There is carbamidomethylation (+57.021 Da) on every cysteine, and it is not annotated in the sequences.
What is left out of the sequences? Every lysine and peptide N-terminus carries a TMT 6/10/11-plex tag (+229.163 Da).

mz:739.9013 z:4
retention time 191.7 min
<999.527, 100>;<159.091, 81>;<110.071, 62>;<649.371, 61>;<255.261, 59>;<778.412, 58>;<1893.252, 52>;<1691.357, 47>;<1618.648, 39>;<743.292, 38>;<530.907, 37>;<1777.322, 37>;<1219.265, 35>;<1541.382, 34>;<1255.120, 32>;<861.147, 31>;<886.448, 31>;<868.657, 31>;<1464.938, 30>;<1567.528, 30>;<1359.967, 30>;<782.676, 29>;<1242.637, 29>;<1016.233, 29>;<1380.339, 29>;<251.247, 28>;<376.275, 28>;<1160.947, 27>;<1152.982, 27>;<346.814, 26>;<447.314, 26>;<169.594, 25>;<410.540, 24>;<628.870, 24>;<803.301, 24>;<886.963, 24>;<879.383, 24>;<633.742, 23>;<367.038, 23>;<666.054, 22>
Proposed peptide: GIQENDLHYVLTVPAIWEDSAK
Confidence: 90%
Elemental formula: C129[13C]8H212N30[15N]2O40; Calculated monoisotopic mass: 2955.5748 Da; Precursor mass error: +0.4 ppm; Share of listed intensity explained: 31%; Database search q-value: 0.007; Observed mass: 2955.576 Da; Order not fixed by the main ion series: G1-D6, H8-W17, D19-S20
Fragment matches: 376.275: y1+; 447.314: y2+; 649.371: y4+; 778.412: y5+; 886.448: b6+; 999.527: b7+; 110.071: H immonium; 159.091: W immonium

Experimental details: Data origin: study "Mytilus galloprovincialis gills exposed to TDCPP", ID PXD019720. Sampled organism(s): Mytilus galloprovincialis. Recorded for this sample: run type: fraction series; material: gills; mixed conditions: control, solvent control (acetone) and TDCPP 10 µg/L at 7 and 28 days; extract: high pH reversed-phase peptide fraction; fraction: fraction 5. The digesting enzyme was trypsin. Acquired on LTQ Orbitrap Elite.